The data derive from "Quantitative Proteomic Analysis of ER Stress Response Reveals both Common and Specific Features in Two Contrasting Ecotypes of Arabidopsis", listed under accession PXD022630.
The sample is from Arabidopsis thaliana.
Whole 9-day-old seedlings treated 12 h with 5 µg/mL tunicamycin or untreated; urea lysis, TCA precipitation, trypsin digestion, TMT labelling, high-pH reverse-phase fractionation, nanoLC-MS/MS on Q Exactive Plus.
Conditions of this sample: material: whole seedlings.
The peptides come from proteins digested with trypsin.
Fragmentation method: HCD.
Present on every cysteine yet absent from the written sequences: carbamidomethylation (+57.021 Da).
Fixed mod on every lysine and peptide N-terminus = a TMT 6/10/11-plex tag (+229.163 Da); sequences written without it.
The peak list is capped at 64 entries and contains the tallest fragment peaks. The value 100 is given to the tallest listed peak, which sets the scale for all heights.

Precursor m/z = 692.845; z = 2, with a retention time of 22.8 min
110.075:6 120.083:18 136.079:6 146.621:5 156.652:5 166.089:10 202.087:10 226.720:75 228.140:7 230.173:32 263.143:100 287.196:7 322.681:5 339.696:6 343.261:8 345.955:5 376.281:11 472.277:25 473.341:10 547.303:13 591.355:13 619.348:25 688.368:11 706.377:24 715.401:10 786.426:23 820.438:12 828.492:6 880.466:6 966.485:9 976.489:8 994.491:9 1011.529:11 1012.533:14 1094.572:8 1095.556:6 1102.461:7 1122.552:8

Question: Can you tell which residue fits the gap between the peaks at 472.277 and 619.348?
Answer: A gap of 147.071 fits phenylalanine (F), residue mass 147.068.

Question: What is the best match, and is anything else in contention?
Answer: GAGGFSNSSQPF
P(correct): 99%
Runners-up: none

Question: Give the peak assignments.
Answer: 120.083 (immonium F), 166.089 (y1), 202.087 (internal-SN), 230.173 (whole tag), 263.143 (y2), 287.196 (b1), 472.277 (b4), 591.355 (a5), 619.348 (b5), 688.368 (b6-H2O), 706.377 (b6), 966.485 (a9), 976.489 (b9-H2O), 994.491 (b9), 1122.552 (b10)